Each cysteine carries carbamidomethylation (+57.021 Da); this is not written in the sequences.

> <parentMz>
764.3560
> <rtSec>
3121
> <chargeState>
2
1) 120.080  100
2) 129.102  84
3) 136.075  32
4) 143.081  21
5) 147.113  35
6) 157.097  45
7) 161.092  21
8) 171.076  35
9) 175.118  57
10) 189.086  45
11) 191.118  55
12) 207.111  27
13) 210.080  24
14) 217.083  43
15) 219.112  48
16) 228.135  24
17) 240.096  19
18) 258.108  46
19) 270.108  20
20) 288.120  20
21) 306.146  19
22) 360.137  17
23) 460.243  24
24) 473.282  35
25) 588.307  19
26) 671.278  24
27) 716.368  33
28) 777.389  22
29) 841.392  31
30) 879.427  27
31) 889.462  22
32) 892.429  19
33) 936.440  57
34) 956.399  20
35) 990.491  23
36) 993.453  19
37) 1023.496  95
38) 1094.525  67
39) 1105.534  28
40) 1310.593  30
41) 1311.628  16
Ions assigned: 147.113 = y1 +K | 460.243 = y4 +PSE | 889.462 = y7 +CLR | 990.491 = y8 +T | 1105.534 = y9 +D | 189.086 = b2 +ST | 129.102 = y1-H2O | 171.076 = b2-H2O | 258.108 = b3-H2O | 161.092 = a2 | 120.080 = imm F
Candidate peptides:
#1 STSFDTCLRPSEK [0.99]
Modifications: only the fixed ones; Calculated monoisotopic mass: 1526.7035 Da; Cleavages seen: 6 of 12; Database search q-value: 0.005; Source protein: Myosin phosphatase Rho-interacting protein (Mprip, Q9ERE6); Residues: 505-517; Organism: Rattus norvegicus; Precursor neutral mass: 1526.697 Da; Residues whose order the peaks leave open: S1-T2, S3-F4, C7-R9, P10-E12
Another precursor seems to contribute: FASEASGYQDNIAR [z=2] - 175.118 = y1 | 219.112 = b2 | 306.146 = b3 | 473.282 = y4 | 588.307 = y5 | 716.368 = y6 | 879.427 = y7 | 1094.525 = y10 | 1310.593 = y12

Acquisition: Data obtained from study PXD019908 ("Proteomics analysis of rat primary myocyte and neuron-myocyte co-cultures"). The sample material stems from Rattus norvegicus. Digest: trypsin. Mass spectrometer: Q Exactive.